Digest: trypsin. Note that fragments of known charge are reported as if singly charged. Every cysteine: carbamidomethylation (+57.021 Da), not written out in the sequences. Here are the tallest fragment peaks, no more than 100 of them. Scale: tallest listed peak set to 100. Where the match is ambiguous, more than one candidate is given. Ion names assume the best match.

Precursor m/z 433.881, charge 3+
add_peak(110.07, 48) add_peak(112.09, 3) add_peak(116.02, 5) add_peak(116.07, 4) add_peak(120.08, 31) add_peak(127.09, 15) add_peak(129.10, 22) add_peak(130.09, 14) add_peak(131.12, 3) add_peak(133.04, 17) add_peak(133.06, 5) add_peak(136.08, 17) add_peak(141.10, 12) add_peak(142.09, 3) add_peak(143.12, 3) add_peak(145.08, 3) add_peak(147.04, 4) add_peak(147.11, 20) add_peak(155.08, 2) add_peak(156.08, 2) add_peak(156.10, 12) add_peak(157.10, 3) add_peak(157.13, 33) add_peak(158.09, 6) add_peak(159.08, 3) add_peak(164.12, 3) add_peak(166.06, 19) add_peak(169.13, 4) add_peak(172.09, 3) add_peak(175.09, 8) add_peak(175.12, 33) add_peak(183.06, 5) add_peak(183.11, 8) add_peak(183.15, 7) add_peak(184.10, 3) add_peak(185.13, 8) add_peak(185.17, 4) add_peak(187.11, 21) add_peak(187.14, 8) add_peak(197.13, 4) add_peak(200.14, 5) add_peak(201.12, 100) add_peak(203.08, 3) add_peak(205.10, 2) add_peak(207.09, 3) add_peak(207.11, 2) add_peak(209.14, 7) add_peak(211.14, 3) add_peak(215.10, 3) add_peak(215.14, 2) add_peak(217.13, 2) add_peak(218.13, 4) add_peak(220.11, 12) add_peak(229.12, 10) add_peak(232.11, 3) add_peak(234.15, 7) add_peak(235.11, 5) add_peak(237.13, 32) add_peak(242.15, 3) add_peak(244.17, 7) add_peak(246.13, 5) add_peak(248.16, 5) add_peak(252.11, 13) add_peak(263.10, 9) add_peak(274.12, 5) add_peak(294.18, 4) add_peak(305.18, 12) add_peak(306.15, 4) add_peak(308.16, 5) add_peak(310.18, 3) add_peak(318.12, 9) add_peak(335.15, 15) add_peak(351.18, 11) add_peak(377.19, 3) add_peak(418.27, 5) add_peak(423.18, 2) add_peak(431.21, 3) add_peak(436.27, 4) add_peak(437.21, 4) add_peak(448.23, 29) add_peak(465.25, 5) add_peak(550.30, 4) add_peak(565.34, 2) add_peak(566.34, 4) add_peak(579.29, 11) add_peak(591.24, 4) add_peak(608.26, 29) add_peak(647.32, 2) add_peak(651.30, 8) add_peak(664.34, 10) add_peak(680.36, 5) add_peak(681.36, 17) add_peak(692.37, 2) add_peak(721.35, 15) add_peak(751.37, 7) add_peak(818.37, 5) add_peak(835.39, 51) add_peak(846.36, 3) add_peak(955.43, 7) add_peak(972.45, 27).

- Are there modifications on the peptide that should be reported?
  No, nothing to report.

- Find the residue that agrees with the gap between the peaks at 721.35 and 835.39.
  The peaks are 114.04 apart, matching asparagine (N) with residue mass 114.04.

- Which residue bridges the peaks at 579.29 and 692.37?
  Peak-to-peak difference 113.08; matches leucine or isoleucine (L/I), residue mass 113.08.

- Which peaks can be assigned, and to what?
  175.12 is y1, 335.15 is y2, 448.23 is y3, 608.26 is y4, 721.35 is y5, 835.39 is y6, 972.45 is y7, 229.12 is b2, 465.25 is b4, 579.29 is b5, 692.37 is b6, 158.09 is y1-17, 318.12 is y2-17, 431.21 is y3-17, 591.24 is y4-17, 818.37 is y6-17, 955.43 is y7-17, 310.18 is b3-18, 201.12 is a2, 209.14 is VH-28 internal, 237.13 is VH internal, 246.13 is IC-28 internal, 252.11 is HN internal, 274.12 is IC internal, 351.18 is VHN internal, 110.07 is imm. H, 112.09 is imm. R-17, 133.04 is imm. C(cam)

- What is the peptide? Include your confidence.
  DIVHNICLCR (confidence 0.99)

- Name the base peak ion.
  The peak at m/z 201.12 belongs to a2, i.e. the first 2 residues (DI), charge 1+, minus CO.

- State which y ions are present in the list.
  y1, y2, y3, y4, y5, y6 and y7.

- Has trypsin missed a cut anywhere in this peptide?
  Zero missed sites.

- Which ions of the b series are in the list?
  b2, b4, b5 and b6.